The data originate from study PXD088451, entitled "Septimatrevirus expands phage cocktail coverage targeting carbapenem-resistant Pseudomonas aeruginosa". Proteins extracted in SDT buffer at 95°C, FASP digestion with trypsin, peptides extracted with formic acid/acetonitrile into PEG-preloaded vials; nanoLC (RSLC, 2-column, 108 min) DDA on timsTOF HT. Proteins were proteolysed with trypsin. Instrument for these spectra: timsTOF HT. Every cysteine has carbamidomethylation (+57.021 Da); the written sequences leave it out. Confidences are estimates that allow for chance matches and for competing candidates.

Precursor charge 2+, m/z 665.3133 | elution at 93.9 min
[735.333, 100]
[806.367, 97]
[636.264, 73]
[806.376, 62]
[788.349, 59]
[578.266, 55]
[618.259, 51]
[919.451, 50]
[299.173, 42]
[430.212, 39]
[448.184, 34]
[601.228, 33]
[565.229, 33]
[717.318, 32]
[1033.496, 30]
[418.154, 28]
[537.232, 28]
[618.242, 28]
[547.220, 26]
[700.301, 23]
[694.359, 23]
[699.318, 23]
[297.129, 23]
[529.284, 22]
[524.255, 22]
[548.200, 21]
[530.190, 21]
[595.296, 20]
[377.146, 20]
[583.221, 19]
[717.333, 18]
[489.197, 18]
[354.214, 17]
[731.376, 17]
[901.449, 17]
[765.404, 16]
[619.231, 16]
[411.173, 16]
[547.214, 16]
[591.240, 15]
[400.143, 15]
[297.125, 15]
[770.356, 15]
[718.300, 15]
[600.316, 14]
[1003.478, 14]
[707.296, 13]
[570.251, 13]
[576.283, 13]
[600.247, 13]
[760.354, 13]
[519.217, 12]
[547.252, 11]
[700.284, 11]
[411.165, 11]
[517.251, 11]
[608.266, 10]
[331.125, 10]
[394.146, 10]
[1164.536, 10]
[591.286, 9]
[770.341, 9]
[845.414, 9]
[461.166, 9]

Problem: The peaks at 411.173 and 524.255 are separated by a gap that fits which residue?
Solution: They sit 113.082 apart, and that matches leucine or isoleucine (L/I) (residue mass 113.084).

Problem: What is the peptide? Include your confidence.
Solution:
* STNDFAVAINMF 99%

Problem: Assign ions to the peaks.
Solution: 297.125: y2 | 411.173: y3 | 524.255: y4 | 595.296: y5 | 694.359: y6 | 765.404: y7 | 418.154: b4 | 565.229: b5 | 636.264: b6 | 735.333: b7 | 806.367: b8 | 919.451: b9 | 1033.496: b10 | 1164.536: b11 | 394.146: y3-NH3 | 578.266: y5-NH3 | 400.143: b4-H2O | 547.214: b5-H2O | 548.200: b5-NH3 | 618.259: b6-H2O | 619.231: b6-NH3 | 717.318: b7-H2O | 718.300: b7-NH3 | 788.349: b8-H2O | 901.449: b9-H2O | 537.232: a5 | 608.266: a6 | 299.173: int AIN | 331.125: int TND | 377.146: int NDF | 430.212: int AINM | 448.184: int NDFA